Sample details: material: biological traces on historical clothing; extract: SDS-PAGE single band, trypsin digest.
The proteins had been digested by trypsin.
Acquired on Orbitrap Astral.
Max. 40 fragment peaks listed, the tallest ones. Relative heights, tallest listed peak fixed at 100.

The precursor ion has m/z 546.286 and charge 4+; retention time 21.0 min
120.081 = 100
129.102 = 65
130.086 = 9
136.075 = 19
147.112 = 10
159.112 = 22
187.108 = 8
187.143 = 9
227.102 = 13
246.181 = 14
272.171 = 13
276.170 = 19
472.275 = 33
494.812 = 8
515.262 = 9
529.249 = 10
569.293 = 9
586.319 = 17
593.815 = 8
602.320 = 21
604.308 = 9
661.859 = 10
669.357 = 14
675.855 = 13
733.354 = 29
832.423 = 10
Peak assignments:
147.112 → y1
246.181 → y2
472.275 → y4
586.319 → y5
733.354 → y6
832.423 → y7
276.170 → b2
602.320 → b11++
675.855 → b12++
129.102 → y1-H2O
130.086 → y1-NH3
569.293 → y5-NH3
669.357 → y6-CH4SO
227.102 → internal-PE
120.081 → imm F
Ranking:
  FKAEASLKEQAFVM(ox)NPEVK (0.90)
Elemental formula: C98H156N24O30S
Theoretical neutral mass: 2181.1140 Da
Cleavages seen: 8 of 18
Neutral mass: 2181.115 Da
Residues whose order the peaks leave open: F1-K2, A3-A11, P16-E17